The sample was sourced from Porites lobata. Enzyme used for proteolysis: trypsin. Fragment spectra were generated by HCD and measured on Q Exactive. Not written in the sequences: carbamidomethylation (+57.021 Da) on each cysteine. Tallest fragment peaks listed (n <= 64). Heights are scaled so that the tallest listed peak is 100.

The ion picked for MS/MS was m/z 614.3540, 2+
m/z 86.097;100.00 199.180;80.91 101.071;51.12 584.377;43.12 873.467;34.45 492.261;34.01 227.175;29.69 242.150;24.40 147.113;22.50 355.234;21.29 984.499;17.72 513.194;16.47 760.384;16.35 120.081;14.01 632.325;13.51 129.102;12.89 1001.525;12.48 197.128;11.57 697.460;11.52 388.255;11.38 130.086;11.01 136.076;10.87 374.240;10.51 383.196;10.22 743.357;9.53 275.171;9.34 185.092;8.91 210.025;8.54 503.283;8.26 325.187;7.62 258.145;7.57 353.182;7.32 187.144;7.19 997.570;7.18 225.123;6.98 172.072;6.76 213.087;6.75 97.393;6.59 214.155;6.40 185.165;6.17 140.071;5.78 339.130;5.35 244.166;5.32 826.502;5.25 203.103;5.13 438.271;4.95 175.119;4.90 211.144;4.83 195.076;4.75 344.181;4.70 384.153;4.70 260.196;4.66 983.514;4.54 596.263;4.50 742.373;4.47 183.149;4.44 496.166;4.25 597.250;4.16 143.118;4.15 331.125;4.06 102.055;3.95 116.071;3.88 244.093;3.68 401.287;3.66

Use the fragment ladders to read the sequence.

The precursor, m/z 614.3540 with charge state 2+, has neutral mass 1226.693 Da.

With water plus a proton (19.018) as the starting point, the y ladder from the C-terminus reads:
y1 147.113: +128.095 = K
y2 275.171: +128.058 = Q
y3 388.255: +113.084 = L/I
y4 503.283: +115.028 = D
y5 632.325: +129.042 = E
y6 760.384: +128.059 = Q
y7 873.467: +113.083 = L/I
y8 1001.525: +128.058 = Q
Last y ion to MH+: 226.18 = tentatively L/I + L/I

The b ions, taken from the N-terminus, build up from a proton (1.007):
b2 227.175: +226.168 = tentatively L/I + L/I
b3 355.234: +128.059 = Q

Partial sequence: <226.168>QLQEDLQK. Any L could be I.

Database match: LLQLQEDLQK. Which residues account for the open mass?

LL accounts for the 226.168 gap (calc. 226.168).
Peptide mass: 1226.687 Da (calculated).

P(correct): 99%
Explained peaks: y1 at 147.113 | y2 at 275.171 | y3 at 388.255 | y4 at 503.283 | y5 at 632.325 | y6 at 760.384 | y7 at 873.467 | y8 at 1001.525 | b2 at 227.175 | b3 at 355.234 | y1-H2O at 129.102 | y1-NH3 at 130.086 | y2-NH3 at 258.145 | y6-H2O at 742.373 | y6-NH3 at 743.357 | y8-H2O at 983.514 | y8-NH3 at 984.499 | y8-H2O++ at 492.261 | a2 at 199.180 | LQ-CO internal at 214.155 | LQ internal at 242.150 | immonium L/I at 86.097 | immonium Q at 101.071 | immonium E at 102.055